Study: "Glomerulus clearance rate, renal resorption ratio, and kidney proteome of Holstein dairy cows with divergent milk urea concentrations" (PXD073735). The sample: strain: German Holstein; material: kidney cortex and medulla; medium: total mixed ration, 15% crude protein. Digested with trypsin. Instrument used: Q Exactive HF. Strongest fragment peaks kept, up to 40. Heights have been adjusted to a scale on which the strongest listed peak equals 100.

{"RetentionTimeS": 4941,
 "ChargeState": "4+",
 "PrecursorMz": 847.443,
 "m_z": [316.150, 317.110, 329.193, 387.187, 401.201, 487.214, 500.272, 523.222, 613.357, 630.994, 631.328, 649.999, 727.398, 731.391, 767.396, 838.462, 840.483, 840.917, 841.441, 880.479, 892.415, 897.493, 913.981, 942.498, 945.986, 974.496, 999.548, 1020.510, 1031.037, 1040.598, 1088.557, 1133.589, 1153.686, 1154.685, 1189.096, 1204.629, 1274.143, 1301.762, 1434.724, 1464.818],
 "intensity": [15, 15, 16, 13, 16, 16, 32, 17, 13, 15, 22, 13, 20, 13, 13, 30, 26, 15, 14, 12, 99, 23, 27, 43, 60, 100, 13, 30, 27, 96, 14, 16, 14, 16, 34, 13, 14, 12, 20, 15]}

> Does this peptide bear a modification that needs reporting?
Yes, namely oxidation on M19.

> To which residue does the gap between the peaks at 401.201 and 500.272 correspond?
Spacing 99.071 -> valine (V), residue mass 99.068.

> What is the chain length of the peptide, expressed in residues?
It has 33 residues.

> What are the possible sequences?
AITDVINIGIGGSDLGPLM[+15.9949]VTEALKPYSSEGPR
Assignment confidence: near certain
Runners-up: none found

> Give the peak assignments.
316.150 int(TDV)
317.110 int(GGSD)
329.193 y3
401.201 b4
500.272 b5
613.357 b6
630.994 y17^3+
631.328 y17^3+ isotope
649.999 y18^3+
727.398 b7
767.396 y14^2+
840.483 b8
840.917 y15^2+
880.479 b9-17
892.415 y8
913.981 y17-64^2+
942.498 y18-64^2+
945.986 y17^2+
974.496 y18^2+
1020.510 y9
1031.037 y19^2+
1088.557 y20^2+
1133.589 y10
1189.096 y23^2+
1204.629 y11
1274.143 y25^2+
1434.724 y13

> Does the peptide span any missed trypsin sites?
Count: 0.

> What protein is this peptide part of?
Glucose-6-phosphate isomerase (GPI, Q3ZBD7), residues 148 to 180.